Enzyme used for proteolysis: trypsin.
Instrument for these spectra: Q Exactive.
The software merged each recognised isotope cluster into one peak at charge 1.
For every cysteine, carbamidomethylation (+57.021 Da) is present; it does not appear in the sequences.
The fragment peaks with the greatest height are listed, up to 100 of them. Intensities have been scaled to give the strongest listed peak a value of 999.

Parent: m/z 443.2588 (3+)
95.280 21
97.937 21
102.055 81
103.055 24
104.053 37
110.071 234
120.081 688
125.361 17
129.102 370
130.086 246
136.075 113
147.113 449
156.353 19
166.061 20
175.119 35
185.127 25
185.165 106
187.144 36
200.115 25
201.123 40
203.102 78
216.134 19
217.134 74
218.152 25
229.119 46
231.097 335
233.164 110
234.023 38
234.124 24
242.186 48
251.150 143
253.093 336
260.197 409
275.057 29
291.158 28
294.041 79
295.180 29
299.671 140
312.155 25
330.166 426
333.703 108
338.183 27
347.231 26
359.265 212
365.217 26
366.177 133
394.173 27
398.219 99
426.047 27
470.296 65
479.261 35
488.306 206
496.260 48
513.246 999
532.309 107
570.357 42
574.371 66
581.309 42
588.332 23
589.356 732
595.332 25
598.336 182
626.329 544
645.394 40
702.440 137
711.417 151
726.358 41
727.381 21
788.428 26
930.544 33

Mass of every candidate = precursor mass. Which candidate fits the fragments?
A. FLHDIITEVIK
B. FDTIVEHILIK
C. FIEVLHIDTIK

The answer is A.

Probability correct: 99%
Explained peaks: [(147.113, "y1 +K"), (260.197, "y2 +I"), (359.265, "y3 +V"), (488.306, "y4 +E"), (589.356, "y5 +T"), (295.180, "y5^2"), (702.440, "y6 +I"), (930.544, "y8 +DI"), (398.219, "b3 +FLH"), (513.246, "b4 +D"), (626.329, "b5 +I"), (129.102, "y1-H2O"), (130.086, "y1-NH3"), (242.186, "y2-H2O"), (470.296, "y4-H2O"), (233.164, "a2"), (598.336, "a5"), (201.123, "internal DI-CO"), (203.102, "internal TE-CO"), (229.119, "internal DI"), (231.097, "internal TE"), (251.150, "internal LH"), (253.093, "internal HD"), (312.155, "internal TEV-H2O"), (330.166, "internal TEV"), (366.177, "internal LHD"), (479.261, "internal LHDI"), (102.055, "immonium E"), (110.071, "immonium H"), (120.081, "immonium F")]